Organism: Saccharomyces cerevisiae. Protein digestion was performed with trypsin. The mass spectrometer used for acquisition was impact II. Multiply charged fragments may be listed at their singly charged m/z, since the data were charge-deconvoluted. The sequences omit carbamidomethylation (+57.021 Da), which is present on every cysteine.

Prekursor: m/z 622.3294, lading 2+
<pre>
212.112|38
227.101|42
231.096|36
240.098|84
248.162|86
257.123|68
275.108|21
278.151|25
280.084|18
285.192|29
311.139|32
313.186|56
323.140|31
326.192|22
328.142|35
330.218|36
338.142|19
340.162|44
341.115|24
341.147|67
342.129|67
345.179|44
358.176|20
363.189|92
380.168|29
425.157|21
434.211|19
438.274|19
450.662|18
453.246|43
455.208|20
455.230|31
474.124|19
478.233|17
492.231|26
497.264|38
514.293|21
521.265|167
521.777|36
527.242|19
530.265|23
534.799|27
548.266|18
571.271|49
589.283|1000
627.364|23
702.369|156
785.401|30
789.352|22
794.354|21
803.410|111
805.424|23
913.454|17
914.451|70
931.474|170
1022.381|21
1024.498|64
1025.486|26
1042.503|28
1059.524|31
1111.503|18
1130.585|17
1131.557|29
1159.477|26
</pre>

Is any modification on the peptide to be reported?
None to report.

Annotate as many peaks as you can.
[(248.16, "y2"), (363.19, "y3"), (492.23, "y4"), (589.28, "y5"), (702.37, "y6"), (803.41, "y7"), (931.47, "y8"), (1059.52, "y9"), (530.27, "y9++"), (1130.59, "y10"), (313.19, "b3"), (345.18, "y3-H2O"), (571.27, "y5-H2O"), (785.40, "y7-H2O"), (913.45, "y8-H2O"), (914.45, "y8-NH3"), (1042.50, "y9-NH3"), (521.27, "y9-H2O++"), (285.19, "a3"), (227.10, "int PE"), (257.12, "int QQ"), (342.13, "int PED")]

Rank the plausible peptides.
#1 LAQQTIPEDTK (99%)

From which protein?
Small ribosomal subunit protein uS5m (MRPS5, P33759), residues 35 to 45.

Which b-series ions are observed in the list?
b3.